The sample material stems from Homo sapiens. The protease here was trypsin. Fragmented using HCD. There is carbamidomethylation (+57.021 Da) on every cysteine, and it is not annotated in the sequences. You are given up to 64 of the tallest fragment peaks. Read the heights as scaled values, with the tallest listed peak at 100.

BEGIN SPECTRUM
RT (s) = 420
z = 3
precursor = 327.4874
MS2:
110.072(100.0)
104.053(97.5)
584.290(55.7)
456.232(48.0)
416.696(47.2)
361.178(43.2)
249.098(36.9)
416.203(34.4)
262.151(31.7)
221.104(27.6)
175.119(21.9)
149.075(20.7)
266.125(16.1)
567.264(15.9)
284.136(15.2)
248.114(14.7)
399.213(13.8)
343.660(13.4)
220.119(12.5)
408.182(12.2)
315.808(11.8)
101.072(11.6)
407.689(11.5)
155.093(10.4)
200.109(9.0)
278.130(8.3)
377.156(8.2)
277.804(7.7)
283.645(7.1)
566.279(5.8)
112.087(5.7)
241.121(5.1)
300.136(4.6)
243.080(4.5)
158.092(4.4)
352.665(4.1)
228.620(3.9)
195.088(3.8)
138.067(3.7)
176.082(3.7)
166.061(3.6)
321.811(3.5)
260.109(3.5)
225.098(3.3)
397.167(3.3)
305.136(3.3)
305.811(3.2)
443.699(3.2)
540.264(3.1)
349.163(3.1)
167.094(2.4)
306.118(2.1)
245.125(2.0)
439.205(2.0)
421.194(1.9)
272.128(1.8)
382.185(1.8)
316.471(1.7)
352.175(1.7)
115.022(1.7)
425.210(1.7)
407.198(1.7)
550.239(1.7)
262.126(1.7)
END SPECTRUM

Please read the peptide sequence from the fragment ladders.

The 3+ precursor ion, m/z 327.4874, has neutral mass 979.440 Da.

The y ladder begins at 19.018 (water plus a proton) and is read from the C-terminus:
y1 175.119: +156.101 = R
y2 262.151: +87.032 = S
y3 399.213: +137.062 = H
y4 456.232: +57.019 = G
y5 584.290: +128.058 = Q
Last y ion to MH+: 396.16 = unidentified residues

The b series is read from the N-terminus and starts from a proton (1.007):
b2 260.109: +259.102 = perhaps C(+57.02) + V, or M + Q (order unknown)
b3 397.167: +137.058 = H

What the steps support is <259.102>HQGHSR; they leave the rest open.

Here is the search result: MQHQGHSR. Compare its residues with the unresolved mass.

- MQ: calculated 259.099, observed 259.102
The whole peptide comes to 979.441 Da, against 979.440 measured.

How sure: 0.99
Fragment matches:
110.072,H immonium
104.053,M immonium
584.290,y5
456.232,y4
416.696,y7-NH3++
361.178,y6++
416.203,y7-H2O++
262.151,y2
175.119,y1
266.125,internal QH
567.264,y5-NH3
284.136,y5-NH3++
399.213,y3
101.072,Q immonium
200.109,y3++
283.645,y5-H2O++
566.279,y5-H2O
112.087,R-NH3 immonium
241.121,y6+++
243.080,b2-NH3
158.092,y1-NH3
352.665,y6-NH3++
228.620,y4++
195.088,internal GH
321.811,prec-NH3+++
260.109,b2
225.098,internal HS
397.167,b3
167.094,internal GH-CO
245.125,y2-NH3
439.205,y4-NH3
382.185,y3-NH3
352.175,y6-H2O++
425.210,y7++